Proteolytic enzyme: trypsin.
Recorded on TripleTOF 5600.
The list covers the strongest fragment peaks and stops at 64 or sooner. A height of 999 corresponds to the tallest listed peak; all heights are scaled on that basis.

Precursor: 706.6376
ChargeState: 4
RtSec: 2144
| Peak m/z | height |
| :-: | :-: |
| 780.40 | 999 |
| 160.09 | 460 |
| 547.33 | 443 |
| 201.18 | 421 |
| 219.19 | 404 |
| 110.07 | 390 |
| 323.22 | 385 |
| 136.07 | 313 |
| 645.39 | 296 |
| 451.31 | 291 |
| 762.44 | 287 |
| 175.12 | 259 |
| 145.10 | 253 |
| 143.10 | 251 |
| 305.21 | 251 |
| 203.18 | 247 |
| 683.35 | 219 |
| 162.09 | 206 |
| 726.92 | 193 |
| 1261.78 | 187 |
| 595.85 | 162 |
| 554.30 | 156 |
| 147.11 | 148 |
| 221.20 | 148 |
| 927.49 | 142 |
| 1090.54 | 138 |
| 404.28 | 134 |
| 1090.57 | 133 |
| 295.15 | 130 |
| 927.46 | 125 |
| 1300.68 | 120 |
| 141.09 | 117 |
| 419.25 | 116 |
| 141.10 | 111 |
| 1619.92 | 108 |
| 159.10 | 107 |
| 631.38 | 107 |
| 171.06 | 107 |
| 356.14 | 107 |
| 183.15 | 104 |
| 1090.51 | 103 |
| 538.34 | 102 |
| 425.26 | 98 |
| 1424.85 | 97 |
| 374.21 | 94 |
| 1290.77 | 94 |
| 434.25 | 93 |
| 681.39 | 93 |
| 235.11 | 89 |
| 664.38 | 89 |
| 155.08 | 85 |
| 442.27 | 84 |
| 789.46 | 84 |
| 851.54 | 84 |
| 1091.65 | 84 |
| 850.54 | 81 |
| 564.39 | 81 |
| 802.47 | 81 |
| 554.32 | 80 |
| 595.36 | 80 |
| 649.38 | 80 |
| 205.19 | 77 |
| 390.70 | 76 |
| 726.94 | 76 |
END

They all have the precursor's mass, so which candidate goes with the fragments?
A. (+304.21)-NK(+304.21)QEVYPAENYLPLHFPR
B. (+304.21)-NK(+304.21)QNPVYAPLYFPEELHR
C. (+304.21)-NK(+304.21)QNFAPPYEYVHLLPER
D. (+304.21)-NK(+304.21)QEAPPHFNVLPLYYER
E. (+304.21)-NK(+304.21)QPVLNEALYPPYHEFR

(B)
b and y ions matched in the spectrum: 2 for A, 15 for B, 3 for C, 2 for D and 2 for E.

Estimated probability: 0.99
Fragment annotation: {"780.40": "y6", "547.33": "b4 2+", "110.07": "imm H", "136.07": "imm Y", "645.39": "b6 2+", "762.44": "b8 2+", "175.12": "y1", "305.21": "intact tag", "683.35": "y5", "726.92": "b7 2+", "595.85": "b5 2+", "554.30": "y4", "1090.54": "y8", "295.15": "y2-NH3", "927.46": "y7", "1300.68": "y10", "419.25": "b1", "425.26": "y3", "851.54": "b2", "802.47": "b9-NH3 2+", "390.70": "y6 2+"}